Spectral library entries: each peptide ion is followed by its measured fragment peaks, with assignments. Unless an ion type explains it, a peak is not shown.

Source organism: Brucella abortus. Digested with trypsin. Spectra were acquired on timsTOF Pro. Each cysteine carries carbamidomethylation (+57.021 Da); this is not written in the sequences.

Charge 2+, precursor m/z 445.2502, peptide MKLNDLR
```
630.357;100 y5
758.452;34 y6
517.273;33 y4
288.201;20 y2
613.330;9 y5-NH3
741.428;9 y6-NH3
373.226;6 b3
403.231;4 y3
260.143;3 b2
602.295;3 b5
386.207;3 y3-NH3
471.254;2 int(KLND)
355.213;2 b3-H2O
500.249;1 y4-NH3
343.164;1 int(LND)
```
Conf.: 99%

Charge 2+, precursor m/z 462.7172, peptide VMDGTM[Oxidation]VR
```
694.320;100 y6
630.322;89 y6-CH4SO
761.362;49 y7-CH4SO
825.360;29 y7
676.315;16 y6-H2O
579.290;12 y5
522.273;6 y4
562.273;4 y5-NH3
```
Conf.: 98%